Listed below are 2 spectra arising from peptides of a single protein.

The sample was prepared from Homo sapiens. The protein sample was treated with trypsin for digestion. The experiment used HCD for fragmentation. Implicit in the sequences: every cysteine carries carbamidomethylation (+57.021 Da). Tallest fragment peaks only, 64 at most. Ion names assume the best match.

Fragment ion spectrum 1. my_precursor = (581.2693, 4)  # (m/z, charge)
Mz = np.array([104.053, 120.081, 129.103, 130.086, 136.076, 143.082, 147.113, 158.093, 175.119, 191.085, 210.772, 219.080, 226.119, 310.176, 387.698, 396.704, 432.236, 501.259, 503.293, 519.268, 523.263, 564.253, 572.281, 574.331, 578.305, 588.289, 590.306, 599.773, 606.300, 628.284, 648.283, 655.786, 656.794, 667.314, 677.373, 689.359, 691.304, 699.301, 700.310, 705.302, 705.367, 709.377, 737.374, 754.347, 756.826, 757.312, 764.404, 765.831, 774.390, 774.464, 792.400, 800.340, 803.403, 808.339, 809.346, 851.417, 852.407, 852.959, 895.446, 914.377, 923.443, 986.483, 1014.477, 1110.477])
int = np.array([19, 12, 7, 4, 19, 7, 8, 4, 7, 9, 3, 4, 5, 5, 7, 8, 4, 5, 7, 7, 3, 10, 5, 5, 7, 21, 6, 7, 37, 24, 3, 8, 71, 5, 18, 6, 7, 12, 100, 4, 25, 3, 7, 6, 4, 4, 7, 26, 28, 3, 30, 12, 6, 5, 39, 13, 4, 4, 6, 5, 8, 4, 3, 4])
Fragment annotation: 104.053 = imm M, 120.081 = imm F, 158.093 = y1-NH3, 175.119 = y1, 191.085 = SM-CO internal, 219.080 = SM internal, 387.698 = b8-H2O++, 396.704 = b8++, 432.236 = b4, 501.259 = b5-H2O, 519.268 = b5, 523.263 = y5, 564.253 = y11++, 578.305 = a6, 588.289 = b6-H2O, 599.773 = y12++, 606.300 = b6, 628.284 = y13++, 648.283 = y14-NH3++, 656.794 = y14++, 667.314 = y7, 677.373 = a7, 691.304 = y15-H2O++, 700.310 = y15++, 705.367 = b7, 754.347 = y8, 756.826 = y16-H2O++, 757.312 = y16-NH3++, 764.404 = a8, 765.831 = y16++, 774.390 = b8-H2O, 792.400 = b8, 800.340 = y17-H2O++, 809.346 = y17++, 895.446 = a9, 914.377 = y9, 923.443 = b9, 1110.477 = y11-NH3
Proposed sequence: RGAFSSVSMSGGAGRCSSGGFGSR, probability 0.99
Probably mixed in: TGSGDIENYNDATQVR (3+, m/z 580.60): 503.293 = y4, 574.331 = y5, 689.359 = y6, 803.403 = y7

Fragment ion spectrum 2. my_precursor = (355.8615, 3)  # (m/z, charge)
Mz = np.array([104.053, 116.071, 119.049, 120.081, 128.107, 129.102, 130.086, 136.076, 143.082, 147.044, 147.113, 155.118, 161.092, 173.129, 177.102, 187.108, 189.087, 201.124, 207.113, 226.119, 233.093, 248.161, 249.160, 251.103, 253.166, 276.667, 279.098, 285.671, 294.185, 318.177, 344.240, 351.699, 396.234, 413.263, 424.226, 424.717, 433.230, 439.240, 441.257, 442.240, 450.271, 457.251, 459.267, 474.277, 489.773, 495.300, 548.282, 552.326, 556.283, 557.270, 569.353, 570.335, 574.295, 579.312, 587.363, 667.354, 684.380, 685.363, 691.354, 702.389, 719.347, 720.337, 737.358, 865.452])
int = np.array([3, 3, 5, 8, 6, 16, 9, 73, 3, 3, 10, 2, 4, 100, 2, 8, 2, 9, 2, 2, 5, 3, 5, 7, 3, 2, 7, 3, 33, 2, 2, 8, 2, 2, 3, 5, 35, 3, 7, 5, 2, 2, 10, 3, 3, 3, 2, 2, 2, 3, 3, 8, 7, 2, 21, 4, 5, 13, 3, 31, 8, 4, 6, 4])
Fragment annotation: 129.102 = y1-H2O, 130.086 = y1-NH3, 136.076 = imm Y, 147.113 = y1, 173.129 = a2, 201.124 = b2, 251.103 = YN(+0.98)-CO internal, 279.098 = YN(+0.98) internal, 285.671 = y5-NH3++, 294.185 = y5++, 318.177 = y3, 351.699 = y6++, 424.717 = y7-NH3++, 433.230 = y7++, 441.257 = LRGN internal, 442.240 = N(+0.98)LRG internal, 457.251 = y4-NH3, 474.277 = y4, 489.773 = y8++, 548.282 = YN(+0.98)LR internal, 570.335 = y5-NH3, 587.363 = y5, 685.363 = y6-NH3, 702.389 = y6, 865.452 = y7
Proposed sequence: SLYN(+0.98)LRGNK, probability 0.99

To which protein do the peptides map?
Keratin, type II cytoskeletal 4 (KRT4, P19013).

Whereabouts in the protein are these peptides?
RGAFSSVSMSGGAGRCSSGGFGSR (27-50), SLYNLRGNK (51-59).

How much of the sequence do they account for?
6%, that is 33 of 520 residues.